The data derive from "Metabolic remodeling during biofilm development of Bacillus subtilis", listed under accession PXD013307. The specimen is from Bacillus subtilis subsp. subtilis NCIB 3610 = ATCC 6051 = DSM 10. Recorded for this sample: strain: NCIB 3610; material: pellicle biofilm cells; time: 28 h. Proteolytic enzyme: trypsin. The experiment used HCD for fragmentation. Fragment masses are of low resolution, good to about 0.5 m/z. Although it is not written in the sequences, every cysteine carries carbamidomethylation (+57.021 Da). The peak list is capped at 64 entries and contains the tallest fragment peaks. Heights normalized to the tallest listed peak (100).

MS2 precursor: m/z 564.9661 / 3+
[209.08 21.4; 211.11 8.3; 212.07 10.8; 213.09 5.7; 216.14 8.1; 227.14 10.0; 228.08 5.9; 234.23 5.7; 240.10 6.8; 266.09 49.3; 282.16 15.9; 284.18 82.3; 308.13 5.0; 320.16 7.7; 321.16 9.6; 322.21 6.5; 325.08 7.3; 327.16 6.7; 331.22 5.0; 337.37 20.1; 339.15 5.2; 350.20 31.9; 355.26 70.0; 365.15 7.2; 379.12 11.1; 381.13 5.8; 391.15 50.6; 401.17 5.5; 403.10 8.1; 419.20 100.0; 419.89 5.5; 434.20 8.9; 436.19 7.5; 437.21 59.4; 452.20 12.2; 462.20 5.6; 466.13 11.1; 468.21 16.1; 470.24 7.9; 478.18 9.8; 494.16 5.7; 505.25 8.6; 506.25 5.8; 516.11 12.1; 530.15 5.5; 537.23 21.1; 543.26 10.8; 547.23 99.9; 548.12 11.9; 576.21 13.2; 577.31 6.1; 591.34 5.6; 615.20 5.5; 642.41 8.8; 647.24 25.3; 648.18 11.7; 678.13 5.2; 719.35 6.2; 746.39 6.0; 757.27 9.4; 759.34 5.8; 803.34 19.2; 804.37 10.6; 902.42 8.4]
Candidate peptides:
- EQEGSFLVGVAAALSSK (prob. 90%)
Precursor error: +2.0 ppm; Protein's organism: Bacillus subtilis; Observed mass: 1691.876 Da; Residues whose order the peaks leave open: E1-S5, S16-K17
Ion assignments:
  216.14 y2-H2O
  234.23 y2
  266.09 b5++
  321.16 y3
  434.20 y4
  452.20 y10++
  505.25 y5
  576.21 y6
  577.31 y6 isotope
  647.24 y7
  648.18 y7 isotope
  678.13 b6
  746.39 y8
  803.34 y9
  804.37 y9 isotope
  902.42 y10